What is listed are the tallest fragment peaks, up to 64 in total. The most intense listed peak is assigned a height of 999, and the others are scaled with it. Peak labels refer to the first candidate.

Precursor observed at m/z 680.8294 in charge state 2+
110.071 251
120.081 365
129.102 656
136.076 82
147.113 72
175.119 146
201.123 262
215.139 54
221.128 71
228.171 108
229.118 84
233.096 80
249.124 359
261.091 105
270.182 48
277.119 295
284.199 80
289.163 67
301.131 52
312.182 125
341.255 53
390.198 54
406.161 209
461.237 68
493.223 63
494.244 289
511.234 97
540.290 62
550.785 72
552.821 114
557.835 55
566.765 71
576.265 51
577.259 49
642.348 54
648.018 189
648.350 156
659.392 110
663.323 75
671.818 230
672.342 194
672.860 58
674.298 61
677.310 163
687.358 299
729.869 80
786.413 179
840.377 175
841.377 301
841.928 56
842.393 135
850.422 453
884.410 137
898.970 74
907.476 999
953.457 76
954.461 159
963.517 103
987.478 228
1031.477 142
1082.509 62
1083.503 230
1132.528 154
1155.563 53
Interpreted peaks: 175.12 -> y1 +R; 540.29 -> y4 +VEH; 687.36 -> y5 +F; 850.42 -> y6 +Y; 987.48 -> y7 +H; 494.24 -> y7^2; 550.79 -> y8^2 +I; 261.09 -> b2 +EM; 511.23 -> b4 +IH; 674.30 -> b5 +Y; 493.22 -> b4-18; 233.10 -> a2; 671.82 -> p-18^2; 110.07 -> imm. H; 120.08 -> imm. F; 136.08 -> imm. Y
What it could be:
#1 EMIHYFVEHR, 99%
Formula: C62H89N17O16S
Calculated monoisotopic mass: 1359.6394 Da
Precursor error: +3.6 ppm
Matched intensity: 29%
Cleavages seen: 6 of 9
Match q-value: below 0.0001
Source protein: DNA gyrase subunit A (gyrA, F0RHG5)
Protein positions: 346-355
Protein's organism: Cellulophaga lytica
Order not fixed by the main ion series: E1-M2, V7-H9
Probable second peptide in the scan: FEELYTDANEK [z=2] - 147.11 -> y1; 277.12 -> b2; 390.20 -> y3; 406.16 -> b3; 461.24 -> y4; 576.27 -> y5; 677.31 -> y6; 840.38 -> y7; 953.46 -> y8

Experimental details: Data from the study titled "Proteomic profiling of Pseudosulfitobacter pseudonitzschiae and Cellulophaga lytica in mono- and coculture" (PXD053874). The study covers Cellulophaga lytica and Pseudosulfitobacter pseudonitzschiae. Recorded for this sample: material: cells from agar colonies; medium: RMAR agar (1.2% agar). Digestion protease: trypsin. MS instrument: Orbitrap Exploris 480 | fragmentation: HCD.